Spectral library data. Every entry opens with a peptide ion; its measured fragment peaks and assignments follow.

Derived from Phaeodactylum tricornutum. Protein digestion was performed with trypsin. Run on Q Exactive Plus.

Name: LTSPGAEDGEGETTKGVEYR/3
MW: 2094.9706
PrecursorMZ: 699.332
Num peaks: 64
152.107 104
155.081 291 int PG
157.097 331 int GV
169.133 80
171.076 114
175.119 282 y1
185.091 223 int SP
187.071 107 int GE
187.144 423 a2
197.128 826 b2-H2O
215.138 229 b2
224.102 253 int SPG-H2O
226.118 224 int PGA
230.114 84
230.149 77 int TK
242.113 210 int SPG
244.164 84
258.144 74
279.097 204
284.159 341 b3-H2O
285.157 123
313.150 117 int SPGA
327.164 83
338.181 769 y2
355.160 210 int PGAE
376.207 75 y6++
467.224 229 y3
470.188 363 int PGAED
477.255 102 y8++
510.766 120
557.220 75
566.293 86 y4
570.286 245 y10++
592.937 79
598.942 824 y17+++
601.268 72
621.946 84
623.312 999 y5
627.951 112 y18+++
646.771 72
656.246 106
663.319 439 y12++
720.831 413 y13++
751.407 306 y6
776.346 174 y14-H2O++
785.352 386 y14++
820.870 327 y15++
840.376 125 y16-H2O++
842.309 82
849.382 850 y16++
852.456 254 y7
888.902 115 y17-H2O++
889.402 158 y17-NH3++
897.909 759 y17++
941.426 217 y18++
953.503 357 y8
1020.527 178
1082.541 105 y9
1122.547 79 y10-NH3
1139.567 444 y10
1268.607 76 y11
1325.629 333 y12
1440.656 187 y13
1569.689 77 y14
Estimated confidence: 0.99

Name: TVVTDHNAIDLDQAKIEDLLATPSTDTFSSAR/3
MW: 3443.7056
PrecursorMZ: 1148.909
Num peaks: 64
300.190 40 b3
358.159 67 int IED
420.219 25 y4
471.243 41 int IEDL
486.254 22 int KIED
534.749 26 y10++
599.338 41
625.326 50 a6
653.321 80 b6
668.333 223 y6
670.369 35
712.428 36
747.362 25 b14++
767.363 100 b7
783.360 28 y7
783.462 26
838.401 143 b8
858.947 31 b16-H2O++
866.377 22
867.951 80 b16++
913.457 31
923.486 31 a9
932.472 74 b17++
934.465 23 b9-NH3
951.487 197 b9
971.441 51 y9
989.988 109 b18++
995.444 22
1024.508 27
1026.542 24
1032.531 23
1046.531 35 b19++
1050.487 32 y10-H2O
1051.475 36 y10-NH3
1066.515 175 b10
1068.494 999 y10
1094.517 34
1103.075 23 b20++
1125.516 67
1151.543 32
1169.540 449 y11
1179.598 114 b11
1222.566 67 y12-H2O
1240.577 639 y12
1293.610 28
1294.623 191 b12
1335.651 30 y13-H2O
1353.660 324 y13
1404.688 27
1422.682 134 b13
1465.729 51 a14
1466.741 180 y14
1475.708 31 b14-H2O
1476.701 40 b14-NH3
1493.717 248 b14
1510.746 96
1581.772 116 y15
1621.809 25 b15
1622.827 27 b15 isotope
1623.803 23
1692.814 30 y16-H2O
1710.815 182 y16
1823.897 111 y17
1951.995 23 y18
Estimated confidence: 0.99

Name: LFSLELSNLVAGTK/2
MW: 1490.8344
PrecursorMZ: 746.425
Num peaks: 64
110.072 104
120.081 999 imm F
129.102 219 y1-H2O
130.086 80 y1-NH3
136.075 312
143.118 134 int VA-CO
147.113 128 y1
155.081 37
155.118 79
159.076 82 int GT
159.091 57
171.112 63 int VA
173.128 248 int SL-CO
175.119 175
183.113 50 int SL-H2O
183.149 52
185.091 37
185.165 67 int LV-CO
187.144 46
197.128 54
199.180 38
200.139 186 int NL-CO
201.123 251 int SL
213.086 82
213.158 49 int LV
215.138 85 int LE-CO
227.175 40
228.134 77 int NL
229.118 45
233.165 661 a2
235.107 106 int FS
242.150 48
243.132 117 int LE
244.092 57
248.159 41 y2
261.159 324 b2
286.139 44
305.182 124 y3
312.154 62
315.165 76 int LSN
326.171 43
330.181 288 b3-H2O
348.191 207 b3
358.209 38 y4-H2O
371.134 37
376.219 292 y4
425.238 40
443.260 62
475.286 158 y5
545.335 37
588.373 52 y6
702.415 85 y7
704.412 45
706.352 100
757.405 37
789.446 289 y8
895.464 37
902.529 228 y9
952.467 41
952.984 87
1013.559 47 y10-H2O
1031.573 201 y10
1144.663 62 y11
1231.689 214 y12
Estimated confidence: 0.99

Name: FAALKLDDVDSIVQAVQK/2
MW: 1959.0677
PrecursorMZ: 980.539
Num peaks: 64
136.075 155
143.117 72
147.112 145 y1
169.096 66
175.118 168
183.148 121
185.164 209 int IV-CO
186.087 194
191.117 116 a2
200.102 70 int QA
201.122 101 int SI
211.143 111
213.159 188 int IV
215.138 64
219.112 434 b2
228.133 155 int VQ
240.134 113
242.185 170 int LK
243.131 96
246.126 91
257.160 193 y2-H2O
258.144 222 y2-NH3
260.196 63
275.170 203 y2
290.148 999 b3
299.169 153 int VQA
374.239 170 y3
375.238 186 a4
403.232 150 b4
445.276 229 y4
466.229 71
484.238 91
556.308 88 y5-NH3
573.332 150 y5
579.295 70 b11-H2O++
644.411 196 b6
672.402 188 y6
702.388 64
759.416 245
779.425 81 y14++
872.524 115 y8
874.459 82 b8
886.447 63
906.475 239
973.531 64 b9
987.546 121 y9
1007.524 397
1086.621 81
1119.548 63
1135.132 97
1136.564 479
1157.580 82 b11-H2O
1175.589 95 b11
1184.635 73
1201.634 93 y11
1249.649 288
1288.669 95 b12
1316.664 236 y12
1362.736 87
1388.727 63
1429.750 294 y13
1459.785 524
1557.831 117 y14
1558.866 109
Estimated confidence: 0.99

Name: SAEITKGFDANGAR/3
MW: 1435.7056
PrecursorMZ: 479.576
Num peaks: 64
101.071 85 int GA-CO
102.055 140 imm E
110.071 62
113.071 30
120.081 212 imm F
129.066 30 int GA
129.102 709
130.086 53
131.081 999 a2
136.075 92
141.066 20 b2-H2O
141.102 36
147.112 60
155.081 32
158.092 41 y1-NH3
159.076 446 b2
169.097 23
169.133 26
173.091 57 int AE-CO
175.118 133 y1
177.101 26
185.127 21
185.164 38
186.123 31 int KG
187.143 48 int IT-CO
197.128 81 int IT-H2O
201.086 51 int AE
212.139 60 int TK-H2O
214.154 45
215.138 223 int IT
225.123 29 int EI-H2O
230.149 231 int TK
243.132 52 int EI
246.156 19 y2
258.143 26
283.143 19
288.118 95 b3
303.176 85 y3
326.170 40
400.193 52 y4-NH3
417.219 113 y4
448.219 22 int KGFD
459.724 37 y9-NH3++
468.237 160 y9++
471.230 25 y5-NH3
488.256 246 y5
511.288 23
518.761 104 y10++
549.265 27
566.771 52
575.302 37 y11++
586.258 18 y6-NH3
598.770 28
603.282 144 y6
623.312 21
630.818 58 y12-H2O++
639.824 37 y12++
745.402 27
750.350 94 y7
773.376 20
790.347 42 y8-NH3
807.371 638 y8
935.465 110 y9
1036.513 92 y10
Estimated confidence: 0.99